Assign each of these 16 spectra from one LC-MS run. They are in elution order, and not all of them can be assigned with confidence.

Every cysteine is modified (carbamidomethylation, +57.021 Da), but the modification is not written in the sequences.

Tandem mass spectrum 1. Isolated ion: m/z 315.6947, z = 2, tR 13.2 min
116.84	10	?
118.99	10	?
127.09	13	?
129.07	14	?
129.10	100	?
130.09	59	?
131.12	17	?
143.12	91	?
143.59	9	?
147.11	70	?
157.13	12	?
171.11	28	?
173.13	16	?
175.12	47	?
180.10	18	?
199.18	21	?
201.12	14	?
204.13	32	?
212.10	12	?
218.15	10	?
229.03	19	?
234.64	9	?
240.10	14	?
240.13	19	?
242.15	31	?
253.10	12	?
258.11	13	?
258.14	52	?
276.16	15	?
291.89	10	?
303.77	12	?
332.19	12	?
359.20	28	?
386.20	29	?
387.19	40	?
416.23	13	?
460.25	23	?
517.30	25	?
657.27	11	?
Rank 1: unidentified
Precursor neutral mass: 629.375 Da

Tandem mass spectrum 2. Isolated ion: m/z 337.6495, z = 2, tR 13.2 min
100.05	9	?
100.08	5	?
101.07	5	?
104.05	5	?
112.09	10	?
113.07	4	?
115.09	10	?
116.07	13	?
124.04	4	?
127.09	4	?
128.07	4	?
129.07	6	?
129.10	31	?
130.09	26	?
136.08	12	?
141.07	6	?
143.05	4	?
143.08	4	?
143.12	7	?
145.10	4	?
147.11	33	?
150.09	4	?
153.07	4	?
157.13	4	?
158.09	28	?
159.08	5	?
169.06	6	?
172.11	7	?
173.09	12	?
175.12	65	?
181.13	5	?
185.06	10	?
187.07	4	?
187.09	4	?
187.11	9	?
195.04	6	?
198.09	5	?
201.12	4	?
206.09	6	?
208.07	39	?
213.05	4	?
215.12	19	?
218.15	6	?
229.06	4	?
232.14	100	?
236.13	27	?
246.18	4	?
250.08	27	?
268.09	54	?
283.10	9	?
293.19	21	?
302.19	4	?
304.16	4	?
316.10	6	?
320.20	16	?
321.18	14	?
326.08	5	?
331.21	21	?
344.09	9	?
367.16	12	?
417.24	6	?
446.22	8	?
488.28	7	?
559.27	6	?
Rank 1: unidentified
Precursor neutral mass: 673.284 Da

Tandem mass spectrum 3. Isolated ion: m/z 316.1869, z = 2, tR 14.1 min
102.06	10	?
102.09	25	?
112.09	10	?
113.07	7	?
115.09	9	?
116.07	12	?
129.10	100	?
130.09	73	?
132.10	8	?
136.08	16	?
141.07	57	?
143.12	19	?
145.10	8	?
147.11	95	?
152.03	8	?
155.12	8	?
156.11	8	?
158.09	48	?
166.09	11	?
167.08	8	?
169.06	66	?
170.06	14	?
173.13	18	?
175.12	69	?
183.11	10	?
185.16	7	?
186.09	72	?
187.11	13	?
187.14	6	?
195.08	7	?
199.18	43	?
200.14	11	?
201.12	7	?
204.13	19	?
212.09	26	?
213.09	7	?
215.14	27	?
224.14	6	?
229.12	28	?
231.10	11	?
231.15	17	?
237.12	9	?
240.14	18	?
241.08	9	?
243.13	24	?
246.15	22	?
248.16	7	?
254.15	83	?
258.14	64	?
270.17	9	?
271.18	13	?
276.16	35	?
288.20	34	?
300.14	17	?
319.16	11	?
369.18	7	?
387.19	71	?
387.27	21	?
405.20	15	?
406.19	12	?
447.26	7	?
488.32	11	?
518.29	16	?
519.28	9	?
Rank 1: unidentified
Precursor neutral mass: 630.359 Da

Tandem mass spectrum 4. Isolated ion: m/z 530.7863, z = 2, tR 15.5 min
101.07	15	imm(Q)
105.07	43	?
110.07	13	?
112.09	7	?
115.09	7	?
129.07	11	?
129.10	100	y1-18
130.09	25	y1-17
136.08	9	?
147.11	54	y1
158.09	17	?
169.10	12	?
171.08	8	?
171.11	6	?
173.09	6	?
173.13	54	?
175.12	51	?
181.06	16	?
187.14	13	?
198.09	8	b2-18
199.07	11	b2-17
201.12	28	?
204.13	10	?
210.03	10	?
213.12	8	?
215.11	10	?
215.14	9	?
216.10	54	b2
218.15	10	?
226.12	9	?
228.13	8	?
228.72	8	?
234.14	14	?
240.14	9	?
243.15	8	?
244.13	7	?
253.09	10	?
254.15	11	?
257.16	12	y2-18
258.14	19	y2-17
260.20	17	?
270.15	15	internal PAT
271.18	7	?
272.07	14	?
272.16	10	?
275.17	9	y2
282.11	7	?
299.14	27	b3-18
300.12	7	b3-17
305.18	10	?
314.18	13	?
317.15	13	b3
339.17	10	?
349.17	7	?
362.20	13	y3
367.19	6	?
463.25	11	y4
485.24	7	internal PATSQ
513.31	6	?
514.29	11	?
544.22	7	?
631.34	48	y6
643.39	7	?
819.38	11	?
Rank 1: SQTLPATSQK, probability 0.98
Cleavages seen: 7 of 9
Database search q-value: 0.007
Precursor neutral mass: 1059.558 Da

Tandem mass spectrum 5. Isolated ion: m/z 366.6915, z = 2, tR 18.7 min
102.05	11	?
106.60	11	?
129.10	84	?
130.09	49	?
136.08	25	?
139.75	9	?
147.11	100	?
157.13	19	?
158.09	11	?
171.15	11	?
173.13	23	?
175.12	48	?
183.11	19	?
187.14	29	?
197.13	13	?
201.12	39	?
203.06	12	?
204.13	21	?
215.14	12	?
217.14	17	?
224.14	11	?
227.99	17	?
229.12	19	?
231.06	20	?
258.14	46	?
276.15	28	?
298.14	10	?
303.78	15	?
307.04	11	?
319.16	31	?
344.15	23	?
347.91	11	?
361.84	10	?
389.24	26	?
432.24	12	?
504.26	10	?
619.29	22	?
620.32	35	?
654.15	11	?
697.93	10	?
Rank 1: no confident match
Precursor neutral mass: 731.368 Da

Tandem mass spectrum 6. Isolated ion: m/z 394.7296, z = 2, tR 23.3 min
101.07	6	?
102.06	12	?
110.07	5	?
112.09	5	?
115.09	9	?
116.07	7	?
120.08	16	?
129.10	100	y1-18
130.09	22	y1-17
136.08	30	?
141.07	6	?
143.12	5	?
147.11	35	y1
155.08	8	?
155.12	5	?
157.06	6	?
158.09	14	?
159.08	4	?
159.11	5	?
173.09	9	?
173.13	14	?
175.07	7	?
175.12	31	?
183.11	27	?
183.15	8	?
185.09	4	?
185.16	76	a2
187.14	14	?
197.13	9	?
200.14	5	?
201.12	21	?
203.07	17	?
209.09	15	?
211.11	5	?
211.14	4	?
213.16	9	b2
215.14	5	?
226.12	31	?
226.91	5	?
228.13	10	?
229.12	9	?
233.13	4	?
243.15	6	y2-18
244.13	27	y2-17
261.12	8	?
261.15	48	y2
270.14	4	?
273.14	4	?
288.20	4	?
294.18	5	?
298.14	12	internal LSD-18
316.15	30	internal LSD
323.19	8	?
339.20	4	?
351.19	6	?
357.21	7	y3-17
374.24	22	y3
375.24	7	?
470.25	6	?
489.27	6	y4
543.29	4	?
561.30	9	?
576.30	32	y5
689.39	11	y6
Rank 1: VLSDLNK, probability 0.95
Cleavages seen: 6 of 6
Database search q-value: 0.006
Precursor neutral mass: 787.445 Da

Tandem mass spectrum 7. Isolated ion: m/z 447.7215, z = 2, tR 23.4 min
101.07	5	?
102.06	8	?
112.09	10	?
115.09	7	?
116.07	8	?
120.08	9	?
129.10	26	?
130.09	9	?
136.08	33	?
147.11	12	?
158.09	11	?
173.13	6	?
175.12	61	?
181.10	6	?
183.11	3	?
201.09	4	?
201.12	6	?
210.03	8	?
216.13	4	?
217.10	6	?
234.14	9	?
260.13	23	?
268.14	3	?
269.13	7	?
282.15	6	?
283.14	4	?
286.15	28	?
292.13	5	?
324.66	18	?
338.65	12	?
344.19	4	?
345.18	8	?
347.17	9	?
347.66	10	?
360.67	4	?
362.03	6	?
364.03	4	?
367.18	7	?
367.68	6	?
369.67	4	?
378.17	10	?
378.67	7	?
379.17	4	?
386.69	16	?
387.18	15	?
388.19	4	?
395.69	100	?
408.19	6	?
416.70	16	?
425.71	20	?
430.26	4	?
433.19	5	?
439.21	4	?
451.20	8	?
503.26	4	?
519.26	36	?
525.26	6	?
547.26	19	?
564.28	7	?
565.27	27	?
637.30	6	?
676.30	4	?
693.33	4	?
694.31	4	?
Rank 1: unassigned
Precursor neutral mass: 893.428 Da

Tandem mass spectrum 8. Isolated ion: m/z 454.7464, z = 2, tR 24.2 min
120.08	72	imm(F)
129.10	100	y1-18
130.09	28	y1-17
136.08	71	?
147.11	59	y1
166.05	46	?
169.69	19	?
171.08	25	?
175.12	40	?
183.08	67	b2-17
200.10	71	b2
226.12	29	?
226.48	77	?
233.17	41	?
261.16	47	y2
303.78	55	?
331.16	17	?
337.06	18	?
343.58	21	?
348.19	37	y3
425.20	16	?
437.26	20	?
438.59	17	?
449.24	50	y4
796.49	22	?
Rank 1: AQFITSNK, probability 0.95
Cleavages seen: 5 of 7
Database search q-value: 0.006
Precursor neutral mass: 907.478 Da

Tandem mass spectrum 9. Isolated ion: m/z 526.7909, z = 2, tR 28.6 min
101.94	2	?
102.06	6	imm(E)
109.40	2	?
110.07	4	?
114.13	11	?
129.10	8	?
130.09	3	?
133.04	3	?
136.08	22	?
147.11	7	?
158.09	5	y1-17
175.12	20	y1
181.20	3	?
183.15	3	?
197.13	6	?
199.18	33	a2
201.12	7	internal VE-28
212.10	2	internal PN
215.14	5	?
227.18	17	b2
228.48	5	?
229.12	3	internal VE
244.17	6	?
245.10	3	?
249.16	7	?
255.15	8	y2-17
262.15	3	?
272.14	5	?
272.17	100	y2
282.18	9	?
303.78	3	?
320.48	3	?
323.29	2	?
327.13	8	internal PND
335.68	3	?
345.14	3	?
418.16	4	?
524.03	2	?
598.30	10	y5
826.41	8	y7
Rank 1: IIVEPNDPR, probability 0.60 or another sequence or form, probability 0.40
Precursor neutral mass: 1051.567 Da

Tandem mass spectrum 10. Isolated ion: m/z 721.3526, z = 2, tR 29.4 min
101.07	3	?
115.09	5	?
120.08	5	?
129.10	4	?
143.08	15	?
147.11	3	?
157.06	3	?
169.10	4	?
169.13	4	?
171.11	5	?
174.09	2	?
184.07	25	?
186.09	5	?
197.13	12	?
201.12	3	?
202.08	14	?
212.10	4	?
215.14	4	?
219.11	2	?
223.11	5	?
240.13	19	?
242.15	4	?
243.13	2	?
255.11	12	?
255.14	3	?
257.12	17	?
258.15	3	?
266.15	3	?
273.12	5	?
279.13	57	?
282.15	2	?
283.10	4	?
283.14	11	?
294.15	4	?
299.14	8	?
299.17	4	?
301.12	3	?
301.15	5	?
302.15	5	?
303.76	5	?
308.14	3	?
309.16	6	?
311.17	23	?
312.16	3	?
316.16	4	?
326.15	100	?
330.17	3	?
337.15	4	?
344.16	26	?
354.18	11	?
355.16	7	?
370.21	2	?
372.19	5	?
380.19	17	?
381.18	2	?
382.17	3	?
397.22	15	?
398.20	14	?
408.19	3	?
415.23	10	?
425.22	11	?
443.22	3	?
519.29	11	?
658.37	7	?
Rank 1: no confident match
Precursor neutral mass: 1440.691 Da

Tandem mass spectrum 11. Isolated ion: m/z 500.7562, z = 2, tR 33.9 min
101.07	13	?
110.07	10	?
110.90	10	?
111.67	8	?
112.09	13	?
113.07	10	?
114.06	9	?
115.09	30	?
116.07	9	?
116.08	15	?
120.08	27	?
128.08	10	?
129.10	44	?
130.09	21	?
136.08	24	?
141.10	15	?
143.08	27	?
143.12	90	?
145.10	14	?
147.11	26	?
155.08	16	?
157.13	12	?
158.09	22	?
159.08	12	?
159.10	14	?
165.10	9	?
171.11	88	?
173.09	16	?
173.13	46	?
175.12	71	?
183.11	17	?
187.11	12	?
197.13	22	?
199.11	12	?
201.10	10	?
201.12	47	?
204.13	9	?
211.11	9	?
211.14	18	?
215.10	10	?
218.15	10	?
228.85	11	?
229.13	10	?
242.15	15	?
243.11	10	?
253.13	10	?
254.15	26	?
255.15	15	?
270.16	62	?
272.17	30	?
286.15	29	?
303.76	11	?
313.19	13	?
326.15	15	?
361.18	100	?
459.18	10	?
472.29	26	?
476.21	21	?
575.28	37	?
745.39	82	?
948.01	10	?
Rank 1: no confident match
Precursor neutral mass: 999.498 Da

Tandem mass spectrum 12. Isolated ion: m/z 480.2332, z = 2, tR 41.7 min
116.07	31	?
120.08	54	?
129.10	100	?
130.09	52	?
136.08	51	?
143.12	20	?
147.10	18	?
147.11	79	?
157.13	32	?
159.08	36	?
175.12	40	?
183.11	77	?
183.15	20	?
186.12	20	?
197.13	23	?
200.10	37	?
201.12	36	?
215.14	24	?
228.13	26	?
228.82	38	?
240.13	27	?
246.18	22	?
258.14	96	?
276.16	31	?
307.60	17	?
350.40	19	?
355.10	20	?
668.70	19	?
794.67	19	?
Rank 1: no peptide assigned
Precursor neutral mass: 958.452 Da

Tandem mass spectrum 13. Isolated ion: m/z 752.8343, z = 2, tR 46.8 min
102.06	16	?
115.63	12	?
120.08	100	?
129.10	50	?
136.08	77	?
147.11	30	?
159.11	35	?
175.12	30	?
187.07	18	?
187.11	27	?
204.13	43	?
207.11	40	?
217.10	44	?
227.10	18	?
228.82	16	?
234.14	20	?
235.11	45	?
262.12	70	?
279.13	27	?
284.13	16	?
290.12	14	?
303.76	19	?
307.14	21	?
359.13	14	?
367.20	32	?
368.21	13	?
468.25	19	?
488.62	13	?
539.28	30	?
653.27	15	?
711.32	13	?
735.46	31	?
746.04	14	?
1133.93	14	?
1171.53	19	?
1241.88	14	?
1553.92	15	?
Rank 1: unidentified
Precursor neutral mass: 1503.654 Da

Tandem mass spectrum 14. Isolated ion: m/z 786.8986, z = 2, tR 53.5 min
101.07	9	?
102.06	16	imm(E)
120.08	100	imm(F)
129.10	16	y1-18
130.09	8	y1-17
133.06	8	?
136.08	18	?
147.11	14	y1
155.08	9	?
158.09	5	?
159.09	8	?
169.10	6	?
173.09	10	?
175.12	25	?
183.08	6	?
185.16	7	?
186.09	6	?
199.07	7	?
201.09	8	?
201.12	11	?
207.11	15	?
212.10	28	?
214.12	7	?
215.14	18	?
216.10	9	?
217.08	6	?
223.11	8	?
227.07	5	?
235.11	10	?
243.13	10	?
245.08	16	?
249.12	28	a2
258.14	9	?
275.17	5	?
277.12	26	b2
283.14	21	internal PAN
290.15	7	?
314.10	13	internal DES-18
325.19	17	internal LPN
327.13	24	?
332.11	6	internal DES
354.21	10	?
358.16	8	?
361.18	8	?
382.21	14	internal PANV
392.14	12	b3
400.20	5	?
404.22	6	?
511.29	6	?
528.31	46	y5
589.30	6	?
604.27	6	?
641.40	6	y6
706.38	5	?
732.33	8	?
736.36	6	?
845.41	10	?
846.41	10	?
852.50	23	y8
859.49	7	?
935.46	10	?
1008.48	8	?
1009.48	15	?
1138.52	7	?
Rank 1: FEDESLPNLPANVK, probability 0.90
Cleavages seen: 6 of 13
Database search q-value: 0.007
Precursor neutral mass: 1571.783 Da
Probable second peptide in the scan: EASFEYLQNEGER (2+), giving y1 (175.12), b2 (201.09), y3 (361.18), y6 (732.33), y7 (845.41), y8 (1008.48)

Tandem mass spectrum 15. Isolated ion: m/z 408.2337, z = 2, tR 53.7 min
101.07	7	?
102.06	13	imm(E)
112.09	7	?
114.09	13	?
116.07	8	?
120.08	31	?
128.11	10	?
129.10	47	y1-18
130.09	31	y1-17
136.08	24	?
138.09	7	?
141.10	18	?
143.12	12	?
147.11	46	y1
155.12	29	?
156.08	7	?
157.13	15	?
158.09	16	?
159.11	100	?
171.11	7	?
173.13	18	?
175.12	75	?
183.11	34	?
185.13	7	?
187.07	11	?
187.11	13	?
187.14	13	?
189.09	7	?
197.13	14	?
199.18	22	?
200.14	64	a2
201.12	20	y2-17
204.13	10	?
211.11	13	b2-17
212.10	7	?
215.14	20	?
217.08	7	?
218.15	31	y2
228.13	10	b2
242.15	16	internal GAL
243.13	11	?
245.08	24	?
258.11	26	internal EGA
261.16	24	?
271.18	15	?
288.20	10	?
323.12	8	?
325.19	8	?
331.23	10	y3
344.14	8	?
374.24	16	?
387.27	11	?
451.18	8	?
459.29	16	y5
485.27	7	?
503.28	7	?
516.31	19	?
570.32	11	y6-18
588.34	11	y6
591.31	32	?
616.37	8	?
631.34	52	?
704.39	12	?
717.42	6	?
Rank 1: NLEGALAK, probability 0.85 or another sequence or form, probability 0.15
Cleavages seen: 5 of 7
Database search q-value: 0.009
Precursor neutral mass: 814.453 Da
Probable second peptide in the scan: VTLELGGK (2+), giving y2 (204.13), y3 (261.16), y4 (374.24), y5 (503.28), y6 (616.37)

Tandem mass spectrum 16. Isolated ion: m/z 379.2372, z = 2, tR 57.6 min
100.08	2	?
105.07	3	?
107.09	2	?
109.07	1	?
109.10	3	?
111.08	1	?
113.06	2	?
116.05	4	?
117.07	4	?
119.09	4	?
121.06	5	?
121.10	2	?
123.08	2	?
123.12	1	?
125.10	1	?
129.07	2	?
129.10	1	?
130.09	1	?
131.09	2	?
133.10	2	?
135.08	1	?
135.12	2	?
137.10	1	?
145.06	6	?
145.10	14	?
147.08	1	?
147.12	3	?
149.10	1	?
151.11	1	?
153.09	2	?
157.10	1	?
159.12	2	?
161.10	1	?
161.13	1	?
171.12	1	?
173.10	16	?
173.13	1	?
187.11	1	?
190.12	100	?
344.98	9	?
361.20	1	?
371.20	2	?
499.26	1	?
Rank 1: unassigned
Precursor neutral mass: 756.460 Da

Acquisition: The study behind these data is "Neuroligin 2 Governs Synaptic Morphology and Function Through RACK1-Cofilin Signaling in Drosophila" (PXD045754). The sample was obtained from Drosophila melanogaster. Pull-down of protein complexes from Drosophila adult head lysates with GFP-Trap agarose or GST antibody plus Protein A/G agarose; trypsin digestion; LC-MS/MS on Q Exactive; searched against UniProt Drosophila proteins. Sample details: extract: affinity pull-down. Proteins were digested with trypsin. Precursors were fragmented using HCD; instrument: Q Exactive.